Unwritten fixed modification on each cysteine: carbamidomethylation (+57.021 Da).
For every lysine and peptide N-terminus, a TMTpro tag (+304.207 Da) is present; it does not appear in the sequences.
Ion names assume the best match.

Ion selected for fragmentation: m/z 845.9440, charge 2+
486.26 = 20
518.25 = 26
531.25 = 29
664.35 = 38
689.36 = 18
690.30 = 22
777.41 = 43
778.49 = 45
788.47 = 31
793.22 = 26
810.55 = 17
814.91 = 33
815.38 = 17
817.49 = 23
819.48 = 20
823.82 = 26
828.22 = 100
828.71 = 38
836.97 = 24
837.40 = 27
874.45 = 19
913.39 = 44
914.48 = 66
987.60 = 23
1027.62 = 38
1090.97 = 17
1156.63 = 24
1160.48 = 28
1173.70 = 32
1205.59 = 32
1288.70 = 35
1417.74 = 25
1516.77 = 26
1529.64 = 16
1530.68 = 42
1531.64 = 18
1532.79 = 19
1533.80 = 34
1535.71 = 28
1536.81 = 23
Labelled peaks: [(518.25, "y4"), (817.49, "y7"), (1027.62, "y9"), (1156.63, "y10"), (664.35, "b3"), (874.45, "b5"), (987.60, "b6"), (1173.70, "b8"), (1288.70, "b9"), (1417.74, "b10"), (1516.77, "b11"), (836.97, "prec-H2O^2")]
Ranking:
  TEEPLLADDEVR 98%
Mods: only the fixed ones
Calculated mass: 1689.8746 Da
Intensity explained: 27%
Cleavages seen: 8 of 11
Protein: Oligopeptide transport system permease protein OppB (KY5_0964, A0A291Q2Z6)
Location: 306-317
Observed mass: 1689.873 Da

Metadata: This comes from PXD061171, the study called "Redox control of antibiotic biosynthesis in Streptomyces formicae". Organism(s): Streptomyces formicae. The sample: material: whole-cell biomass; medium: SFM agar; time: 5 days growth. Peptides were produced with trypsin as the protease. MS2 spectra: CID, acquired on Orbitrap Eclipse. Fragment masses are of low resolution, good to about 0.5 m/z.